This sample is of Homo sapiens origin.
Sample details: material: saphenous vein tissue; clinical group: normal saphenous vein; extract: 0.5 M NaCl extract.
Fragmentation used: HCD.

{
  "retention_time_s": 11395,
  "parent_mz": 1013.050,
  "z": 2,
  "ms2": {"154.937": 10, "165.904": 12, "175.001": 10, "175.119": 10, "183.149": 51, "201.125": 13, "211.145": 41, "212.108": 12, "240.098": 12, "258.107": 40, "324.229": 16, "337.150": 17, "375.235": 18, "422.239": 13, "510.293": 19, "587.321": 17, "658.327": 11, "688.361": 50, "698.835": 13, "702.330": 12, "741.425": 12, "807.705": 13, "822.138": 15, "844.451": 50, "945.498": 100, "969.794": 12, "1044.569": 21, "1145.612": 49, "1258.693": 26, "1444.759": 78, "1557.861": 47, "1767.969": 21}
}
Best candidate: EQPLLGELTVTGVTPDSLR (prob. 99%)
Modifications: none
Calculated mass: 2024.0790 Da
Share of listed intensity explained: 83%
Cleavages seen: 12 of 18
Protein match: Tenascin-X (TNXB, P22105)
Protein positions: 1260-1278
Precursor neutral mass: 2024.085 Da
Order not shown by the fragments: E1-Q2, P3-L4, G6-E7, G12-V13, P15-D16, S17-L18
Peak identities:
* 175.119 = y1
* 375.235 = y3
* 587.321 = y5
* 688.361 = y6
* 844.451 = y8
* 945.498 = y9
* 1044.569 = y10
* 1145.612 = y11
* 1258.693 = y12
* 1444.759 = y14
* 1557.861 = y15
* 1767.969 = y17
* 258.107 = b2
* 240.098 = b2-H2O
* 337.150 = b3-H2O
* 183.149 = internal-PL-CO
* 201.125 = internal-TV
* 211.145 = internal-PL
* 324.229 = internal-PLL
* 510.293 = internal-PLLGE